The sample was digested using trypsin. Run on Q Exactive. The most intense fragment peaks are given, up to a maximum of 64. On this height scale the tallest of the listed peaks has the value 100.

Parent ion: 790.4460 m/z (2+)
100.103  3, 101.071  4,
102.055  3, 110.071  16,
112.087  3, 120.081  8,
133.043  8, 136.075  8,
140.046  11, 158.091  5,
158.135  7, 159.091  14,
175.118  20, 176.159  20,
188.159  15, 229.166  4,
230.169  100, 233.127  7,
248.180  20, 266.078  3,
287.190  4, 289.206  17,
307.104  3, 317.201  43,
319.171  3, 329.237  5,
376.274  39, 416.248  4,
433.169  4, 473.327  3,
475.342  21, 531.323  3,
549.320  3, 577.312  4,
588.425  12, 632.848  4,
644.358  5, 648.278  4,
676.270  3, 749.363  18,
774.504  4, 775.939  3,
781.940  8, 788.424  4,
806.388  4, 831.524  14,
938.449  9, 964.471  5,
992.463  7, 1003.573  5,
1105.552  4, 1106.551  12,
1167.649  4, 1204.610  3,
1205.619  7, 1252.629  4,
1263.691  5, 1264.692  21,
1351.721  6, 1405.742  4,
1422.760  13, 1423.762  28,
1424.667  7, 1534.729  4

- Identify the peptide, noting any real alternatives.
  [+229.1629]-SPYGDGWIVK[+229.1629] (99%)

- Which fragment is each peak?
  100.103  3 unknown, 101.071  4 unknown,
102.055  3 unknown, 110.071  16 unknown,
112.087  3 unknown, 120.081  8 unknown,
133.043  8 unknown, 136.075  8 Imm-Y,
140.046  11 unknown, 158.091  5 unknown,
158.135  7 unknown, 159.091  14 Imm-W,
175.118  20 unknown, 176.159  20 unknown,
188.159  15 unknown, 229.166  4 unknown,
230.169  100 tag ion, 233.127  7 unknown,
248.180  20 unknown, 266.078  3 unknown,
287.190  4 unknown, 289.206  17 a1,
307.104  3 unknown, 317.201  43 b1,
319.171  3 unknown, 329.237  5 unknown,
376.274  39 y1, 416.248  4 unknown,
433.169  4 int PYGD, 473.327  3 unknown,
475.342  21 y2, 531.323  3 unknown,
549.320  3 a3, 577.312  4 b3,
588.425  12 y3, 632.848  4 unknown,
644.358  5 unknown, 648.278  4 unknown,
676.270  3 int PYGDGW, 749.363  18 b5,
774.504  4 y4, 775.939  3 unknown,
781.940  8 unknown, 788.424  4 unknown,
806.388  4 b6, 831.524  14 y5,
938.449  9 unknown, 964.471  5 a7,
992.463  7 b7, 1003.573  5 y7,
1105.552  4 b8, 1106.551  12 unknown,
1167.649  4 unknown, 1204.610  3 b9,
1205.619  7 unknown, 1252.629  4 unknown,
1263.691  5 y9, 1264.692  21 unknown,
1351.721  6 unknown, 1405.742  4 unknown,
1422.760  13 unknown, 1423.762  28 unknown,
1424.667  7 unknown, 1534.729  4 unknown